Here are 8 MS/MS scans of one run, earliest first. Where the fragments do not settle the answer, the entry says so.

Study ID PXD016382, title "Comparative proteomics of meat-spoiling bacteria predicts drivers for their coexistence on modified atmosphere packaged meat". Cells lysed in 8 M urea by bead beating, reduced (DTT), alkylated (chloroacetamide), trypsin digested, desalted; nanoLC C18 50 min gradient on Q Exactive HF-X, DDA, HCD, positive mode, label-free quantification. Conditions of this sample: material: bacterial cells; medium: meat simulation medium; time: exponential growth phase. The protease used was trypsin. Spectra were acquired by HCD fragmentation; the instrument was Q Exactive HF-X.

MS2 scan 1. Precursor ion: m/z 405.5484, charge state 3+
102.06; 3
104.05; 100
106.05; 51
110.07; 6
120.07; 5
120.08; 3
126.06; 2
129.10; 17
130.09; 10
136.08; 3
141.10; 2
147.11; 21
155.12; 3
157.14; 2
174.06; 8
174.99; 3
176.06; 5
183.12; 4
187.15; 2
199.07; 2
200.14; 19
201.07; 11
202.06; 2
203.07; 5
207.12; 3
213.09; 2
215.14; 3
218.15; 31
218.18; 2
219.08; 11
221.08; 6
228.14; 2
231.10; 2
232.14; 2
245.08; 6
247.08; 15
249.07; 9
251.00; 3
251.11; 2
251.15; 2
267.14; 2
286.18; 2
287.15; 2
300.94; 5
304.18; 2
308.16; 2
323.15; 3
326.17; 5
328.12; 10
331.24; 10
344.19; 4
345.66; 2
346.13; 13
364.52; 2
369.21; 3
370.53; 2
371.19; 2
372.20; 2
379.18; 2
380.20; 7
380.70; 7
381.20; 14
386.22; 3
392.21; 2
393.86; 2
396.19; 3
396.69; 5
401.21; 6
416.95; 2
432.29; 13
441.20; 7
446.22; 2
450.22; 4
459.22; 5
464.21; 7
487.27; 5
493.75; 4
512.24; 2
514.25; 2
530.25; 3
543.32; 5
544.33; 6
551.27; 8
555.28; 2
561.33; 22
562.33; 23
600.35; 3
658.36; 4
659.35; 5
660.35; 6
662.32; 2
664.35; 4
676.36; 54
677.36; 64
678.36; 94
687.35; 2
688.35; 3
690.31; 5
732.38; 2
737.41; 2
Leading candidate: NLGQHLTAM[Oxidation]GR with an M+1 precursor, moderate
Peaks accounted for: immonium M = 104.05, immonium H = 110.07, a2 = 200.14, b2 = 228.14, y2 = 232.14, y7-64(2+) = 369.21, y3 = 379.18, y4-64 = 386.22, y7-18(2+) = 392.21, b4-17 = 396.19, y7(2+) = 401.21, y4 = 450.22, y9(2+) = 493.75, y5 = 551.27, y6-64 = 600.35, y6 = 664.35, y7-64 = 737.41

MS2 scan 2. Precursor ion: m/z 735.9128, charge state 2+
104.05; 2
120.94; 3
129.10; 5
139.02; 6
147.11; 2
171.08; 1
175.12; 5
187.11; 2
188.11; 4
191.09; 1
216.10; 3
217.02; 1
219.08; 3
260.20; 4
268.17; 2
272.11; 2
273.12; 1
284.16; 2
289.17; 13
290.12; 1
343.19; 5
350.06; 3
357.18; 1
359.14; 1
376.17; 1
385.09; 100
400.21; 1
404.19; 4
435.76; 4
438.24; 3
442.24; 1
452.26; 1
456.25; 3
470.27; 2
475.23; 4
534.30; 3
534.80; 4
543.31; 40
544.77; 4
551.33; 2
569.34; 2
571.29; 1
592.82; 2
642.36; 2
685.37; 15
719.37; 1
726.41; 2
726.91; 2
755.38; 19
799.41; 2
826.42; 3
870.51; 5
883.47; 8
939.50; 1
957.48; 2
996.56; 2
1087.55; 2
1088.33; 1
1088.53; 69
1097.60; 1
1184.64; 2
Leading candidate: VSVSTIKPSPSPDR with an M+1 precursor, high
Peaks accounted for: y1 = 175.12, b2 = 187.11, b3-18 = 268.17, y2-17 = 273.12, y8(2+) = 442.24, b5-18 = 456.25, b6-18 = 569.34, y5 = 571.29, y11(2+) = 592.82, y12(2+) = 642.36, precursor-18(2+) = 726.41, precursor-17(2+) = 726.91, y7 = 755.38, y8 = 883.47, y9 = 996.56, y10 = 1097.60, y11 = 1184.64

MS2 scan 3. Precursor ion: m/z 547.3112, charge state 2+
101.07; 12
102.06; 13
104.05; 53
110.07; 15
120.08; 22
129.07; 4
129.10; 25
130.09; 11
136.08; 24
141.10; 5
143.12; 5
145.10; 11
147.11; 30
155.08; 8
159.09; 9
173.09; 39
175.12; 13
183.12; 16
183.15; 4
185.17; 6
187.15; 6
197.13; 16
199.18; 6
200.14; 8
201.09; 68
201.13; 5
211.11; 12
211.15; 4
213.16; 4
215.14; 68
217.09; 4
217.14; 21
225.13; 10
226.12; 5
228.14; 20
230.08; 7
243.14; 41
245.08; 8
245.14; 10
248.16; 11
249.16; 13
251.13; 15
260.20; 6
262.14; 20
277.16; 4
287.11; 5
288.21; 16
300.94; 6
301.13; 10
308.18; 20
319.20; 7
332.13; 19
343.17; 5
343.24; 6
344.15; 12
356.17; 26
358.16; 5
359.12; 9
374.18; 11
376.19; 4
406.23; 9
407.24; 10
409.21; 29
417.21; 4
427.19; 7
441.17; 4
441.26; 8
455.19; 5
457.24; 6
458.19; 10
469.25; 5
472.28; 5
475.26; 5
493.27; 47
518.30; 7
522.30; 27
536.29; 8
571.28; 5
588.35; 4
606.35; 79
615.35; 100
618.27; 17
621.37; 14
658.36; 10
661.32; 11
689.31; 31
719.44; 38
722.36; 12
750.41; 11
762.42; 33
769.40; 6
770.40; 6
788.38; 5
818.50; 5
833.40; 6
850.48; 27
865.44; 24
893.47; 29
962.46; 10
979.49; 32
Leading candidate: ELMIISSATK with an M+1 precursor, very high
Peaks accounted for: a1 = 102.06, immonium M = 104.05, y1-18 = 129.10, y1-17 = 130.09, y1 = 147.11, a2 = 215.14, b2-18 = 225.13, b2 = 243.14, y2 = 248.16, y3 = 319.20, b3-18 = 356.17, b3 = 374.18, y4 = 406.23, b4-18 = 469.25, y5-18 = 475.26, y5 = 493.27, y6-18 = 588.35, y6 = 606.35, y7 = 719.44, y8 = 850.48

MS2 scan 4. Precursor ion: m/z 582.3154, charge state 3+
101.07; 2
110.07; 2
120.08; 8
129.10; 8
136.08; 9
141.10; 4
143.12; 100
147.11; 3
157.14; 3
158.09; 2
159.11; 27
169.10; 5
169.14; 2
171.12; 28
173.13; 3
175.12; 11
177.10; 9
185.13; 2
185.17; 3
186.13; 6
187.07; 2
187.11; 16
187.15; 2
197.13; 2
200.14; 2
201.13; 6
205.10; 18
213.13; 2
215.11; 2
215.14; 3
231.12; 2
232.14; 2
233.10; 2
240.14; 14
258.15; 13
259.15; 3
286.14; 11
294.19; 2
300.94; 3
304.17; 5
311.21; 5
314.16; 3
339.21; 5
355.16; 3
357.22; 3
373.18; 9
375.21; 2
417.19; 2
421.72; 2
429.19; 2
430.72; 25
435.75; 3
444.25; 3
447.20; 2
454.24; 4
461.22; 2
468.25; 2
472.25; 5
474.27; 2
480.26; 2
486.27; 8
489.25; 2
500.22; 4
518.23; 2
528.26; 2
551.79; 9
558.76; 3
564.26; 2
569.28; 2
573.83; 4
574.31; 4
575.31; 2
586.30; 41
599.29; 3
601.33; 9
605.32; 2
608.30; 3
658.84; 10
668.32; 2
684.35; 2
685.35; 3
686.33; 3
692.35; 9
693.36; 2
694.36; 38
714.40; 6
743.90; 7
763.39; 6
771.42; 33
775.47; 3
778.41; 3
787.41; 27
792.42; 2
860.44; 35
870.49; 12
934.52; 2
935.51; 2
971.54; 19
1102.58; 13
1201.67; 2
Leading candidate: GISVADVMTVGKPGQER with an M+1 precursor, very high
Peaks accounted for: immonium Q = 101.07, a2 = 143.12, y1-17 = 158.09, int. SV-28 = 159.11, int. SV-18 = 169.10, b2 = 171.12, int. IS-28 = 173.13, y1 = 175.12, int. GK = 186.13, int. AD = 187.07, int. SV = 187.11, int. IS = 201.13, int. DV = 215.11, int. VM = 231.12, int. MT = 233.10, b3-18 = 240.14, b3 = 258.15, int. VAD = 286.14, y2 = 304.17, b4-18 = 339.21, b4 = 357.22, int. SVAD = 373.18, int. ADVM = 417.19, y8(2+) = 435.75, y9(2+) = 486.27, y4 = 489.25, y10(2+) = 551.79, y5 = 586.30, y11(2+) = 601.33, y12(2+) = 658.84, y13-18(2+) = 685.35, y13(2+) = 694.36, y6 = 714.40, y14(2+) = 743.90, y7 = 771.42, y15-18(2+) = 778.41, y15(2+) = 787.41, y8 = 870.49, y9 = 971.54, y10 = 1102.58

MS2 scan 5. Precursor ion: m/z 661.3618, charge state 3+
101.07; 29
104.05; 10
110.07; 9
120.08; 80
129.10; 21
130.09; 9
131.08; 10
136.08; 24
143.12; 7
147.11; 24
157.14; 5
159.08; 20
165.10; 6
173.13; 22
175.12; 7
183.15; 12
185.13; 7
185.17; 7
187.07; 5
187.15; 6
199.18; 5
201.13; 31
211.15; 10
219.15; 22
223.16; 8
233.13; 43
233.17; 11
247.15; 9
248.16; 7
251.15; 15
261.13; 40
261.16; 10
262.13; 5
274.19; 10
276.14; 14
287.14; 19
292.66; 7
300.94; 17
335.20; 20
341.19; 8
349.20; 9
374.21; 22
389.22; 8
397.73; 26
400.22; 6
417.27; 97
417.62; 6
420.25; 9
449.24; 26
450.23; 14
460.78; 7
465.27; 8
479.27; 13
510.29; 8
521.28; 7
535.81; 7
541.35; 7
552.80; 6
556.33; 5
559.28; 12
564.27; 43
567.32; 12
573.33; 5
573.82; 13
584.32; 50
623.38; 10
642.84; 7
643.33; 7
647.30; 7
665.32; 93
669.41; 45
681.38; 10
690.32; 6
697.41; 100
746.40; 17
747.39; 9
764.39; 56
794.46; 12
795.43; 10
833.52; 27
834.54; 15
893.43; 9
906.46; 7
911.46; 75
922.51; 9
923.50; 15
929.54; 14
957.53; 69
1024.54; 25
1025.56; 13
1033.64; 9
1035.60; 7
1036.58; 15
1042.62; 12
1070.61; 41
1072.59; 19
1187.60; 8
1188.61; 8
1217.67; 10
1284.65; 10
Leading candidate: LRDAQIPYLFVTN[Deamidated]NSTK with an M+1 precursor, low or LRDAQIPYLFVTNN[Deamidated]STK with an M+1 precursor, very low
Peaks accounted for under the best match: immonium Q = 101.07, immonium F = 120.08, y1-18 = 129.10, y1-17 = 130.09, immonium Y = 136.08, y1 = 147.11, int. DA-28 = 159.08, int. VT-28 = 173.13, int. IP-28 = 183.15, int. DA = 187.07, int. VT = 201.13, int. IP = 211.15, int. FV-28 = 219.15, int. PY-28 = 233.13, int. LF-28 = 233.17, int. FV = 247.15, y2 = 248.16, int. PY = 261.13, int. LF = 261.16, b5(2+) = 292.66, y3 = 335.20, b6(2+) = 349.20, int. IPY = 374.21, b7-17(2+) = 389.22, b7(2+) = 397.73, y4 = 449.24, b8(2+) = 479.27, int. PYLF = 521.28, b9(2+) = 535.81, a5 = 556.33, y5 = 564.27, b5 = 584.32, y11(2+) = 642.84, y6-18 = 647.30, y6 = 665.32, a6 = 669.41, b6 = 697.41, y7 = 764.39, b7 = 794.46, y8 = 911.46, a8 = 929.54, b8 = 957.53, y9 = 1024.54, a9 = 1042.62, b9 = 1070.61, y10 = 1187.60, y10 13C = 1188.61, b10 = 1217.67, y11 = 1284.65

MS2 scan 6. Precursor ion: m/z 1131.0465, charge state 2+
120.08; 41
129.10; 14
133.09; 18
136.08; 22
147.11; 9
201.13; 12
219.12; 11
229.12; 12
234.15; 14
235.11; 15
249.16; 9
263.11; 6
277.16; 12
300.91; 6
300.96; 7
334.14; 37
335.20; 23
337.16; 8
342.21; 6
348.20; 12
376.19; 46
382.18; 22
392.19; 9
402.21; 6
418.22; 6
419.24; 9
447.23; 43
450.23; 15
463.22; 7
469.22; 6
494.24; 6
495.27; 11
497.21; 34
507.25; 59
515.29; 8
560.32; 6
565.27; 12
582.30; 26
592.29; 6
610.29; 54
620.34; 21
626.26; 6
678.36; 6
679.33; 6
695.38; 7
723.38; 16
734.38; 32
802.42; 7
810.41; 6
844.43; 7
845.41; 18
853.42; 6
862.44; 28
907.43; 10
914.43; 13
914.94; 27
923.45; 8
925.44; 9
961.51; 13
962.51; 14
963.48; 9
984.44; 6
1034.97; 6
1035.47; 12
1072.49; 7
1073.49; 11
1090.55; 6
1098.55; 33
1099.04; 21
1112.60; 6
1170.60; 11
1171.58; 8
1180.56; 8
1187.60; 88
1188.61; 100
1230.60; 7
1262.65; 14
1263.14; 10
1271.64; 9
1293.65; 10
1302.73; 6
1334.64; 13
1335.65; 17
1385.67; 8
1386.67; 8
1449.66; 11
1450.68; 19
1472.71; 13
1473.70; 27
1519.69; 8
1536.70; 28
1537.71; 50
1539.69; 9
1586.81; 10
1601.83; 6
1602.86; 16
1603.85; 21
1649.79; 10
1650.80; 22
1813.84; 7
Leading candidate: LDFAYLSDM[Oxidation]PEVQNLGDTSK with an M+2 precursor, very high
Peaks accounted for: immonium F = 120.08, y1-18 = 129.10, immonium Y = 136.08, y1 = 147.11, a2 = 201.13, int. FA = 219.12, b2 = 229.12, y2 = 234.15, int. AY = 235.11, int. YL-28 = 249.16, int. DF = 263.11, int. YL = 277.16, int. DFA = 334.14, y3 = 335.20, a3 = 348.20, b3 = 376.19, int. FAY = 382.18, a4 = 419.24, b4 = 447.23, y4 = 450.23, int. FAYL = 495.27, int. DFAY = 497.21, y5 = 507.25, a5 = 582.30, b5-18 = 592.29, b5 = 610.29, y6 = 620.34, a6 = 695.38, b6 = 723.38, y7 = 734.38, y8-18 = 844.43, y8-17 = 845.41, y8 = 862.44, b8-18 = 907.43, b8 = 925.44, y9 = 961.51, y9 13C = 962.51, y19(2+) = 1073.49, y10 = 1090.55, y11 = 1187.60, y11 13C = 1188.61, y12 = 1334.64, y12 13C = 1335.65, y13-64 = 1385.67, y13-64 13C = 1386.67, y13 = 1449.66, y14-64 = 1472.71, y14-64 13C = 1473.70, y14-17 = 1519.69, y14 = 1536.70, y14 13C = 1537.71, y15 = 1649.79, y15 13C = 1650.80

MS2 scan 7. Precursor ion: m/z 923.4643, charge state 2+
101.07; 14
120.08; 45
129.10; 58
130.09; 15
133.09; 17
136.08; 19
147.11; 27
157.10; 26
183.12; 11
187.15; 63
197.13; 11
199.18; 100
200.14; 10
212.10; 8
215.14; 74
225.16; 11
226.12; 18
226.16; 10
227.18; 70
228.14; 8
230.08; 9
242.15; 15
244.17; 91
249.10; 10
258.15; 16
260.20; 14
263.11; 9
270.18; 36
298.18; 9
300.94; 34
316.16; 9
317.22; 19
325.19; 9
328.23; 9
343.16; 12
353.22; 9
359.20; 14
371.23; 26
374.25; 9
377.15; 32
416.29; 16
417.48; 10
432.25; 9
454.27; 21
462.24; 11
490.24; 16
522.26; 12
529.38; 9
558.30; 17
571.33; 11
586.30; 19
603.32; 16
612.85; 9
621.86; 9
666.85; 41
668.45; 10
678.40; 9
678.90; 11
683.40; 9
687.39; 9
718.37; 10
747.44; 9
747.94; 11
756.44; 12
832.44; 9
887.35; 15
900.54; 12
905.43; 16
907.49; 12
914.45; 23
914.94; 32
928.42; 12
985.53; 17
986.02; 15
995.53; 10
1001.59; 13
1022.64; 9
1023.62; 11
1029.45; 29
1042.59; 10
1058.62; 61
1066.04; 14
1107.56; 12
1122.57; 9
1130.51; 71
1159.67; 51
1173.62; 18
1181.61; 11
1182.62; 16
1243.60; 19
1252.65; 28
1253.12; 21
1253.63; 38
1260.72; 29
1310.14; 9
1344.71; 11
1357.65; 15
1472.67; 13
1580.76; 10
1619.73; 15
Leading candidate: LIFDNLTTS[Formyl]YQYDPK, high
Peaks accounted for: immonium Q = 101.07, immonium F = 120.08, y1-18 = 129.10, y1-17 = 130.09, immonium Y = 136.08, y1 = 147.11, a2 = 199.18, y2-18 = 226.16, b2 = 227.18, y2 = 244.17, int. DNL = 343.16, y3 = 359.20, b3 = 374.25, int. FDN = 377.15, int. IFDN = 490.24, y4 = 522.26, b5-17 = 586.30, b5 = 603.32, precursor-18(2+) = 914.45, precursor-17(2+) = 914.94, y7 = 928.42, y9 = 1130.51, y10 = 1243.60, y11 = 1357.65, y12 = 1472.67, y13 = 1619.73

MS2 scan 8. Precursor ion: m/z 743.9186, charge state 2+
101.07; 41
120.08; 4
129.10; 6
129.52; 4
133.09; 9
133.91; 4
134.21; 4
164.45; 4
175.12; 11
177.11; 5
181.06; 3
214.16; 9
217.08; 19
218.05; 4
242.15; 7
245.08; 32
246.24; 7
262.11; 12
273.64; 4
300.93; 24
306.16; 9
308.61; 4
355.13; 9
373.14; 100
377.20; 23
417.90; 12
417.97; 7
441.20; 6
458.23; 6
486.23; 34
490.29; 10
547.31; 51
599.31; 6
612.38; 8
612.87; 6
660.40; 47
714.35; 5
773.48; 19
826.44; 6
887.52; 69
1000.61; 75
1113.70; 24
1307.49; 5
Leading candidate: DEQILNLLGLAMR with an M+1 precursor, very high
Peaks accounted for: immonium Q = 101.07, y1 = 175.12, int. QI-28 = 214.16, a2 = 217.08, int. QI = 242.15, b2 = 245.08, y2 = 306.16, b3-18 = 355.13, b3 = 373.14, y3 = 377.20, a4 = 458.23, b4 = 486.23, y4 = 490.29, y5 = 547.31, b5 = 599.31, y11-17(2+) = 612.87, y6 = 660.40, y7 = 773.48, b7 = 826.44, y8 = 887.52, y9 = 1000.61, y10 = 1113.70